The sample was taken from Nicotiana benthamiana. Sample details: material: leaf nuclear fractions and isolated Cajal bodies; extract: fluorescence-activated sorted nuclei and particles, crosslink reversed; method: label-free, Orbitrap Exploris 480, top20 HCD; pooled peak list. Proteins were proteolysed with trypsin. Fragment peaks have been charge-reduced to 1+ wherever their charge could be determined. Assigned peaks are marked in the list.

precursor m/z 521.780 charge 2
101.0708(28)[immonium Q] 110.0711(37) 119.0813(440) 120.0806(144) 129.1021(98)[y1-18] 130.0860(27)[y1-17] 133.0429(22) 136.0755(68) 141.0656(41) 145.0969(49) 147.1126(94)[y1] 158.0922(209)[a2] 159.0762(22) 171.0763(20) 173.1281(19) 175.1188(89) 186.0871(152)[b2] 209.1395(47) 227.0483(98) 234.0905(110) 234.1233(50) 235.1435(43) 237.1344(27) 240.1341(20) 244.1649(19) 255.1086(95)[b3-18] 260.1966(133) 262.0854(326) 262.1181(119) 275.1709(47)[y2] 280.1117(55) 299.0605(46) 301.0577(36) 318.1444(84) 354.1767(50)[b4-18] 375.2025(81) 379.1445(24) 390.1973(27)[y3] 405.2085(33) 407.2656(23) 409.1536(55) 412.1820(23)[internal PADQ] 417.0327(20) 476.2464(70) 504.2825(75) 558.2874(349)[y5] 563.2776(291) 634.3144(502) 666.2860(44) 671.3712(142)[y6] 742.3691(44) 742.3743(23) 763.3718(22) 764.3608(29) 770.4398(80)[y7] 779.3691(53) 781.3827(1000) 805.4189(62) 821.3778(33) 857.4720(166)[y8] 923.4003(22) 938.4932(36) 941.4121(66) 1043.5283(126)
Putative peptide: NASVLPADQK
Reliability: 99%
Could also be: none
Modifications: none; Elemental formula: C44H75N13O16; Explained intensity: 24%; Order not shown by the fragments: N1-A2, P6-A7